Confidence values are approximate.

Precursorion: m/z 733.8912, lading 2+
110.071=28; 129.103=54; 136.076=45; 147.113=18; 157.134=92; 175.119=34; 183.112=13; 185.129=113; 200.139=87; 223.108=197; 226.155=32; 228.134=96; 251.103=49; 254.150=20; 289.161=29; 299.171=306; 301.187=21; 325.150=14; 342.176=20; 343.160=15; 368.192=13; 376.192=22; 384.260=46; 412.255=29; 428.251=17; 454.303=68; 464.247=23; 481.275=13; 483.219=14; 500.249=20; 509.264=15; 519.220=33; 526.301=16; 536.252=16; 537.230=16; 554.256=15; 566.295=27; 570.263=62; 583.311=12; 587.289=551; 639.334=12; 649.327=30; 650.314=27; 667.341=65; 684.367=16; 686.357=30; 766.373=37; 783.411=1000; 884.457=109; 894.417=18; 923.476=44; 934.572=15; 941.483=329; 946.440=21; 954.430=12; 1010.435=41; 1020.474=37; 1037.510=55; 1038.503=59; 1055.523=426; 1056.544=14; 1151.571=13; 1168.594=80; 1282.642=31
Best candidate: ALNLNGTPVPNSNR
Assignment confidence: 99%
Elemental formula: C61H103N21O21
Error: +2.8 ppm
Backbone bonds with an ion: 11 of 13
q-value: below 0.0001
From protein: RRM domain-containing protein (SMACR_01453, A0A8S8ZVD5)
Residues: 100-113
Precursor neutral mass: 1465.768 Da
Stretches of unproven order: A1-L2, P10-N11
Fragment assignments: 783.411 (y7) | 587.289 (y5) | 1055.523 (y10) | 941.483 (y9) | 299.171 (b3) | 185.129 (b2) | 884.457 (y8) | 228.134 (int. LN) | 157.134 (a2) | 200.139 (int. LN-CO) | 667.341 (b7-NH3) | 570.263 (y5-NH3) | 1038.503 (y10-NH3) | 1037.510 (y10-H2O) | 384.260 (a4) | 923.476 (y9-H2O) | 175.119 (y1) | 1282.642 (y12) | 686.357 (y6) | 412.255 (b4) | 289.161 (y2) | 566.295 (b6-NH3) | 376.192 (y3) | 342.176 (int. NLN) | 684.367 (b7) | 526.301 (b5) | 1151.571 (y11-NH3)

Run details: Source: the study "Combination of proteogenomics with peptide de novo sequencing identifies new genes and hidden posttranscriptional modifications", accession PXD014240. The sample under study is from Sordaria macrospora. Sample conditions: strain: R19027 (wild type); genotype: wild type; genome: PRJNA391581; material: mycelium; time: 7 days; medium: BMM liquid medium; method: trypsin digestion, pH 8. The sample was digested using trypsin.